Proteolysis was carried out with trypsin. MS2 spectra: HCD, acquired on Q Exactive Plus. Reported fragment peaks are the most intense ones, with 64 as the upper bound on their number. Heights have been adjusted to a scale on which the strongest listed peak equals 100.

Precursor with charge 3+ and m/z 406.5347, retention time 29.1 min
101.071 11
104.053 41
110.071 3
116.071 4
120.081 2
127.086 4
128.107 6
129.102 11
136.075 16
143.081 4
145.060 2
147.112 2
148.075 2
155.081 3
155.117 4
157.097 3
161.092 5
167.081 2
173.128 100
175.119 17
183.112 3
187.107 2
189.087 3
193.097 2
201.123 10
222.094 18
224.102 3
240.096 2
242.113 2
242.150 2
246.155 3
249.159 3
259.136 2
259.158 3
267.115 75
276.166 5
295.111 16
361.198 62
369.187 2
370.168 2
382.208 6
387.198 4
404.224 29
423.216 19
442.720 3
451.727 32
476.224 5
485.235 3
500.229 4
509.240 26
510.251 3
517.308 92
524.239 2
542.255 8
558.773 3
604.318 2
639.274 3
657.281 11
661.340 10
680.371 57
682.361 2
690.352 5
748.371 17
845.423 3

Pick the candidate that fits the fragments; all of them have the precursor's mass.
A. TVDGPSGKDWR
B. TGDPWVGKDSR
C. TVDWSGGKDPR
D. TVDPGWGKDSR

Candidate A. Matches (b and y ions) = 12 for A, 2 for B, 6 for C and 6 for D.

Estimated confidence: very high
Peaks accounted for: 175.119 (y1) | 361.198 (y2) | 476.224 (y3) | 604.318 (y4) | 661.340 (y5) | 748.371 (y6) | 845.423 (y7) | 423.216 (y7(2+)) | 451.727 (y8(2+)) | 509.240 (y9(2+)) | 558.773 (y10(2+)) | 201.123 (b2) | 442.720 (y8-H2O(2+)) | 500.229 (y9-H2O(2+)) | 183.112 (b2-H2O) | 173.128 (a2) | 224.102 (int. GPS-H2O) | 242.113 (int. GPS) | 485.235 (int. PSGKD)